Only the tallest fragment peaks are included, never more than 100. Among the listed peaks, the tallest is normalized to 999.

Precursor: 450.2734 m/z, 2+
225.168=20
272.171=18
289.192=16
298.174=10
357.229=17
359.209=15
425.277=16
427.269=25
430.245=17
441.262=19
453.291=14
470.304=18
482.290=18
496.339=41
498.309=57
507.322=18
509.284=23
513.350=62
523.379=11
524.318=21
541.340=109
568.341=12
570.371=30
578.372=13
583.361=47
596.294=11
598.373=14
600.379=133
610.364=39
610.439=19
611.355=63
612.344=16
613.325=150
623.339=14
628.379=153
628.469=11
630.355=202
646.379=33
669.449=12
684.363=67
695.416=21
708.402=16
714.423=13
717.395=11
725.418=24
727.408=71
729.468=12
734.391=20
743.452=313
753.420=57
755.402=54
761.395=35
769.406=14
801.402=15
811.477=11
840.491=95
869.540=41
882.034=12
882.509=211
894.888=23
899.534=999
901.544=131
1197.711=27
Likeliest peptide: RISLASPR (99%)
PTMs: none; Elemental formula: C38H70N14O11; Precursor error: -2.9 ppm; Bond coverage: 7 of 7; Protein's organism: Homo sapiens; Residues the ladder does not order: none
Interpreted peaks: 272.171 is y2, 357.229 is b3, 359.209 is y3, 430.245 is y4, 441.262 is precursor-H2O++, 453.291 is b4-NH3, 470.304 is b4, 513.350 is a5, 524.318 is b5-NH3, 541.340 is b5, 600.379 is a6, 610.364 is b6-H2O, 611.355 is b6-NH3, 612.344 is y6-H2O, 613.325 is y6-NH3, 628.379 is b6, 630.355 is y6, 708.402 is b7-NH3, 725.418 is b7, 743.452 is y7

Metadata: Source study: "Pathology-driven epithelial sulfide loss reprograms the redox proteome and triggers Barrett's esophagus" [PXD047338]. Taxon: Homo sapiens. Conditions of this sample: material: esophageal biopsy. Proteolytic enzyme: trypsin. Note that the instrument was timsTOF Pro 2.